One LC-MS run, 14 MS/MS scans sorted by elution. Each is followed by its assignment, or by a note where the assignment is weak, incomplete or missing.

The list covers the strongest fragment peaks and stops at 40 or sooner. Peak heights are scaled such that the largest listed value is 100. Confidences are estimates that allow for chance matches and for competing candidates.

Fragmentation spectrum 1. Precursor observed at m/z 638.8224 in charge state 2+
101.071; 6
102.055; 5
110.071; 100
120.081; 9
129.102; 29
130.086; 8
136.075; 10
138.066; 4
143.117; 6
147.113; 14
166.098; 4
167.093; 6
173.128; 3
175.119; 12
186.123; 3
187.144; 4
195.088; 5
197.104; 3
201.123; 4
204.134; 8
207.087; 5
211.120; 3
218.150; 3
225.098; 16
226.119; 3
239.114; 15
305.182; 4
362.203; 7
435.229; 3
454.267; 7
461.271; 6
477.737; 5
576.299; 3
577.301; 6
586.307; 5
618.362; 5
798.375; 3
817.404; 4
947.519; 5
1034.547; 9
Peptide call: HSTLDFM[Carbamidomethyl]LGAK [0.35]
Labelled peaks:
imm H	110.071
imm F	120.081
y1-H2O	129.102
y1-NH3	130.086
y1	147.113
a2	197.104
y2-NH3	201.123
b2-H2O	207.087
y2	218.150
b2	225.098
y6^2	362.203
y9-H2O	1034.547

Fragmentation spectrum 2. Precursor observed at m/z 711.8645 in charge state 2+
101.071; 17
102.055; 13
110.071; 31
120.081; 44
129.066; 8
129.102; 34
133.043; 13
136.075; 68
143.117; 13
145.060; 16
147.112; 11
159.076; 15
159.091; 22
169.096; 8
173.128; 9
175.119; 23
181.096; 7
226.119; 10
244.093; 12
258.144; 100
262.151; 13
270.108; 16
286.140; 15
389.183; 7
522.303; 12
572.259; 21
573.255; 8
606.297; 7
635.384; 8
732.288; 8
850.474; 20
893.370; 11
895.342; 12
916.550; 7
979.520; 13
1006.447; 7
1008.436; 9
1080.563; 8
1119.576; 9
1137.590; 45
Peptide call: [Carbamidomethyl]-DLGTESQIFISR [0.55]; else D[Carbamidomethyl]LGTESQIFISR [0.10]
Labelled peaks under the best match:
imm Q	101.071
imm E	102.055
imm F	120.081
a1	145.060
internal GT	159.076
y1	175.119
a2	258.144
y2	262.151
b2	286.140
y4	522.303
b5	573.255
y5	635.384
y7	850.474
y8	979.520
y9	1080.563
y10-H2O	1119.576
y10	1137.590

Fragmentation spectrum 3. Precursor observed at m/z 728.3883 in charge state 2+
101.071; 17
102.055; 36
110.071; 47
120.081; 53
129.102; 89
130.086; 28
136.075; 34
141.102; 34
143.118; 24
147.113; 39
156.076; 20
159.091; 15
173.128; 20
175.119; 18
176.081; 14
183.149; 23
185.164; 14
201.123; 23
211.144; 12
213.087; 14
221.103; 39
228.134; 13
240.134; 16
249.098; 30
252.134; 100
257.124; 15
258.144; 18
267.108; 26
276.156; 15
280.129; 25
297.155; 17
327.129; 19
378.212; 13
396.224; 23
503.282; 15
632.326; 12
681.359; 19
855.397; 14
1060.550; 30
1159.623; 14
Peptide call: NLAPDEK[Carbamidomethyl]RSNVR [0.25]; else NLAPDE[Carbamidomethyl]KRSNVR [0.05]; else NLAPD[Carbamidomethyl]EKRSNVR [0.05]
Labelled peaks under the best match:
imm E	102.055
y1	175.119
b2	228.134
b4-H2O	378.212
b4	396.224
b11-H2O^2	632.326
y8	1060.550

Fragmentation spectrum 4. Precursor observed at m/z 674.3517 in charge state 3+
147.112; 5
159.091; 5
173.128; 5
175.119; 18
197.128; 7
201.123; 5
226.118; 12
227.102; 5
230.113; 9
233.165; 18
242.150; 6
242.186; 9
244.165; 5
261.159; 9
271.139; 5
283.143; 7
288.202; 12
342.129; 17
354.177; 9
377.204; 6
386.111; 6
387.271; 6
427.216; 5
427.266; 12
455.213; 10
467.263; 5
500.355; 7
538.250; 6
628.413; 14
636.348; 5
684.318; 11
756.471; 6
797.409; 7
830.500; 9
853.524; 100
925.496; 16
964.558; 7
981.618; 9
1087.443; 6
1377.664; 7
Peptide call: LFVGNLPADITEDEFK[Carbamidomethyl]R [0.30]; else LFVGNLPADITEDE[Carbamidomethyl]FKR [0.10]
Labelled peaks under the best match:
y1	175.119
a2	233.165
b2	261.159
y4	636.348
y11	1377.664

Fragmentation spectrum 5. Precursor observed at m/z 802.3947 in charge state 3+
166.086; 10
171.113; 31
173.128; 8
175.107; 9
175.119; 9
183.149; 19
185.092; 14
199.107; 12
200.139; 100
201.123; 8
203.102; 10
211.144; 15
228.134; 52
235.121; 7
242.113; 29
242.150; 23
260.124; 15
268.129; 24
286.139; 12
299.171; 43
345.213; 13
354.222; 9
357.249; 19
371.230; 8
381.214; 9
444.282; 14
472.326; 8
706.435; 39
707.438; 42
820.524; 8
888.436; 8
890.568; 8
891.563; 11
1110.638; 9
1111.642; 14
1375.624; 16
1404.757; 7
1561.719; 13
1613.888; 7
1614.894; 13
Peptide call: not identified

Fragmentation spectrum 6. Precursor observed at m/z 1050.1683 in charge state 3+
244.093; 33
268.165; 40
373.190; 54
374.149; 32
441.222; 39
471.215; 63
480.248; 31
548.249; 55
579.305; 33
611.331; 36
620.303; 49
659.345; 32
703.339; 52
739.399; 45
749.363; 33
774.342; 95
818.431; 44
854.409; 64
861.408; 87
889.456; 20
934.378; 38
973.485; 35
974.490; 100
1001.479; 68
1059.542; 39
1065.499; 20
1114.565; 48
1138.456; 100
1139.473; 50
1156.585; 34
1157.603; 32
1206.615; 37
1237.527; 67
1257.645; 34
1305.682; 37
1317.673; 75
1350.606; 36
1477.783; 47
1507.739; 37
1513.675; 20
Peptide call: GVFHGIENFIN[Deamidated]EASYMSILGM[Oxidation]TPGFRDK via the M+1 peak [0.35]; else GVFHGIENFINEASYMSILGM[Oxidation]TPGFRDK via the M+2 peak [0.15]; else GVFHGIENFINEASYM[Oxidation]SILGMTPGFRDK via the M+2 peak [0.10]
Labelled peaks under the best match:
b4	441.222
b6	611.331
b8	854.409
a9	973.485
a9 M+1	974.490
b9	1001.479
y19-NH3^2	1065.499
b10	1114.565

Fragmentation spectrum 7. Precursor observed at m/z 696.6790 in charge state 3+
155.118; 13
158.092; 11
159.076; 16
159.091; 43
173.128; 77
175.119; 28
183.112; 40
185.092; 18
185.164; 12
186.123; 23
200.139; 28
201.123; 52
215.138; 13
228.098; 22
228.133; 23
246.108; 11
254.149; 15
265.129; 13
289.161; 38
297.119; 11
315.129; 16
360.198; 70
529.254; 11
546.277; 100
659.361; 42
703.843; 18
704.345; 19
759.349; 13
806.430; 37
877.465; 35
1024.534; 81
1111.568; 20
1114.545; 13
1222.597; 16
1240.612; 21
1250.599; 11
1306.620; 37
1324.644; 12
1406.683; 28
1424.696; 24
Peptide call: LSASSLTM[Carbamidomethyl]ESFAFLWAGGR [0.65]
Labelled peaks:
y1-NH3	158.092
internal SA	159.076
imm W	159.091
a2	173.128
y1	175.119
b2-H2O	183.112
b2	201.123
internal LT	215.138
internal SAS-H2O	228.098
internal SAS	246.108
b3-H2O	254.149
y5-NH3^2	265.129
y3	289.161
y4	360.198
y5-NH3	529.254
y5	546.277
y6	659.361
y7	806.430
y8	877.465
y9	1024.534
y10	1111.568
y11-H2O	1222.597
y11	1240.612

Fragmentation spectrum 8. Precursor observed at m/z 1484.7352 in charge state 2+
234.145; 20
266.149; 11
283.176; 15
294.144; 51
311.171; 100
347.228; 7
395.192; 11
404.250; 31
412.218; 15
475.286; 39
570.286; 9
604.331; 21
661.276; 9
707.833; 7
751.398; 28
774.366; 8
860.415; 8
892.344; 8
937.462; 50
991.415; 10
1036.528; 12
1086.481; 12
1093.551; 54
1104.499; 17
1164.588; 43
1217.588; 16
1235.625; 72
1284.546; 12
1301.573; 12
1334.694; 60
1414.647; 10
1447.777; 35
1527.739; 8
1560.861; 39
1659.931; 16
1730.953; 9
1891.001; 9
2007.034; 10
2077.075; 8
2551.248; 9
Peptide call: VAAMQHGPLPTWM[Oxidation]ETPRQRSESLSSR [0.35]
Labelled peaks:
b8-H2O	774.366
b19-H2O^2	1093.551

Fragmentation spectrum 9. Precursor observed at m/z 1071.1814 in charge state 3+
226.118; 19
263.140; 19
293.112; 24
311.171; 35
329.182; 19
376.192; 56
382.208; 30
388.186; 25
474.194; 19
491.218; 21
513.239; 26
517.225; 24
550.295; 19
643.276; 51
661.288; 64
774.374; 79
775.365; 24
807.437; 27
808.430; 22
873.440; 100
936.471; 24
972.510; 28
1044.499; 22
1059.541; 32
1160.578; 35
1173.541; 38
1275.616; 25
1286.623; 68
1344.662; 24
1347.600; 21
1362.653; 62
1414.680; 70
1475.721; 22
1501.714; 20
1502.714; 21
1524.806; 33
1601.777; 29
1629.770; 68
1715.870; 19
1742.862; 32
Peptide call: no confident match

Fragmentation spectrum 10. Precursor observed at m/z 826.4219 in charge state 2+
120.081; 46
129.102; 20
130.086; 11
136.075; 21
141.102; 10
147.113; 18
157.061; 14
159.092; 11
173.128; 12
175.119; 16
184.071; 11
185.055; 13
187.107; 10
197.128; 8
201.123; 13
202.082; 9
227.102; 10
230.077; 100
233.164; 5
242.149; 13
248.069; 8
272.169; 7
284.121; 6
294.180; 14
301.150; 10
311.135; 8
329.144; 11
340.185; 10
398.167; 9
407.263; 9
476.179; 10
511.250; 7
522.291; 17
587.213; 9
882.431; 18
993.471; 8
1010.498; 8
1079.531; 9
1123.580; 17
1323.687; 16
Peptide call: N[Deamidated]NVSLLQSC[Carbamidomethyl]IDLFK [0.55]; else NN[Deamidated]VSLLQSC[Carbamidomethyl]IDLFK [0.45]
Labelled peaks under the best match:
imm F	120.081
y1-H2O	129.102
y1-NH3	130.086
y1	147.113
internal SL-CO	173.128
internal VS	187.107
internal SL	201.123
a2	202.082
b2	230.077
internal LQ	242.149
internal SC[Carbamidomethyl]	248.069
y2	294.180
a3	301.150
b3-H2O	311.135
b3	329.144
b4-H2O	398.167
y3	407.263
internal SC[Carbamidomethyl]ID	476.179
b5-H2O	511.250
y4	522.291
y7	882.431
y8-NH3	993.471
y8	1010.498
y9	1123.580
y11	1323.687

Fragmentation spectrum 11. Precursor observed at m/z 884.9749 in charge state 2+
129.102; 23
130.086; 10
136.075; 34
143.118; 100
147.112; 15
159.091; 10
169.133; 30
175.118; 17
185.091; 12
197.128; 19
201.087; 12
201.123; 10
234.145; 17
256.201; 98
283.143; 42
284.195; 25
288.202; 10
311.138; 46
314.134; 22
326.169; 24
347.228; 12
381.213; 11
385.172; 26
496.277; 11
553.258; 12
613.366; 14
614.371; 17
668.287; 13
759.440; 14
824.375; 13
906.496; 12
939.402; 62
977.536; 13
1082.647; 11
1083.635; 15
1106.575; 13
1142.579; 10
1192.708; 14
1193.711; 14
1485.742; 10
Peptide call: [Carbamidomethyl]-LLETIDQLYLEYAK [0.35]
Labelled peaks:
y1-H2O	129.102
y1-NH3	130.086
imm Y	136.075
a1	143.118
y1	147.112
y2-NH3	201.123
a2	256.201
b2	284.195
y3	381.213
b4-H2O	496.277
y9	1142.579
y12	1485.742

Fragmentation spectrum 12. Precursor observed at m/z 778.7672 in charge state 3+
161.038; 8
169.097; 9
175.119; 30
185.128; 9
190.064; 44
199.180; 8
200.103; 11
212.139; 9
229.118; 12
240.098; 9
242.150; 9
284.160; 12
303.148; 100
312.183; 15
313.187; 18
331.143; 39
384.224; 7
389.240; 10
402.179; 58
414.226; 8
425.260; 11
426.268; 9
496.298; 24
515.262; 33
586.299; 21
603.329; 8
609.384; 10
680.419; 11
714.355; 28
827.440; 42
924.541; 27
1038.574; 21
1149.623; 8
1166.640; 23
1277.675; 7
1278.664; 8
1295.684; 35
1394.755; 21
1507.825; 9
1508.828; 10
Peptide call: [Carbamidomethyl]-C[Carbamidomethyl]IALAQLLVEQNFPAIAIHR [0.75]
Labelled peaks:
internal PA	169.097
y1	175.119
internal IA	185.128
a1	190.064
internal AQ	200.103
internal VE	229.118
internal QL	242.150
a2	303.148
internal LAQ	313.187
b2	331.143
internal ALAQ	384.224
y7^2	389.240
b3	402.179
y3	425.260
internal LAQL	426.268
y4	496.298
b4	515.262
b5	586.299
y5	609.384
y6	680.419
b6	714.355
b7	827.440
y8	924.541
y9	1038.574
y10-NH3	1149.623
y10	1166.640
y11-H2O	1277.675
y11	1295.684
y12	1394.755
y13	1507.825
y13 M+1	1508.828

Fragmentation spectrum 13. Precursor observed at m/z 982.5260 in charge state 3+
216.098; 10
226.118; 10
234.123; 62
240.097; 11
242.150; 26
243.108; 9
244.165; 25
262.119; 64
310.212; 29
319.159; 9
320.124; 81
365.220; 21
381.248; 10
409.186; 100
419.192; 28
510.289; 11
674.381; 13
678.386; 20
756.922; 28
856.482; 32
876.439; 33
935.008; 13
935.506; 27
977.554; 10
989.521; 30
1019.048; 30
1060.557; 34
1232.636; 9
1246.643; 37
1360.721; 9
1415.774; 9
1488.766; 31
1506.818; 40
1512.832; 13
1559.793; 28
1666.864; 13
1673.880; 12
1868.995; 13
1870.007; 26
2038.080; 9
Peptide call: NFFLQSGLPAPVLAEIWALSDLNKDGK via the M+2 peak [0.85]
Labelled peaks:
internal QS	216.098
a2	234.123
internal LQ	242.150
b2	262.119
internal PVL	310.212
y3	319.159
internal PAPV	365.220
internal APVL	381.248
b3	409.186
internal PVLAE	510.289
y6	674.381
y8	876.439
y17^2	935.008
y17^2 M+1	935.506
y9	989.521
y19^2	1019.048
y10	1060.557
y11	1246.643
y13	1488.766
y14	1559.793
y17	1868.995
y17 M+1	1870.007

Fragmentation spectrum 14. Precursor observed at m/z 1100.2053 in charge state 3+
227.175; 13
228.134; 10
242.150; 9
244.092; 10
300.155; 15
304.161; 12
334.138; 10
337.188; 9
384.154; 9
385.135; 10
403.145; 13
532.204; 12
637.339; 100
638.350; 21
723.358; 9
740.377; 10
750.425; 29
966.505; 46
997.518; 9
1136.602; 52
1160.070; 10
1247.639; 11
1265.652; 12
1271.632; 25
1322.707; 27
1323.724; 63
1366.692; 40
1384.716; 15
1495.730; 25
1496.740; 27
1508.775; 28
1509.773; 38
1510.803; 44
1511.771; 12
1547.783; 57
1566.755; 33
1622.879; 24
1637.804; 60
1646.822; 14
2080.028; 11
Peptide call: DTEGFGELLQQAEQLAAETEGISELPHVER via the M+2 peak [0.85]
Labelled peaks:
internal LL	227.175
internal LQ	242.150
internal GEL	300.155
y2	304.161
internal EGF	334.138
b4-H2O	385.135
b4	403.145
b5-H2O	532.204
y5	637.339
y6	750.425
y8	966.505
y10	1136.602
y11-H2O	1247.639
y11	1265.652
y12	1366.692
y13	1495.730
y13 M+1	1496.740
y14	1566.755
y15	1637.804

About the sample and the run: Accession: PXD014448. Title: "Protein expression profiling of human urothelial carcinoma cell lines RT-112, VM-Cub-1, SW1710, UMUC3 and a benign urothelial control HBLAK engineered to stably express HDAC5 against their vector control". Sample source (organism): Homo sapiens. Recorded for this sample: strain: UM-UC-3; material: cultured cells; genotype: HDAC5 overexpression (lentiviral); health: urothelial carcinoma; medium: DMEM GlutaMAX with 10% fetal calf serum. The protease used was trypsin. The fragmentation method was HCD, and the measurements were made on Q Exactive.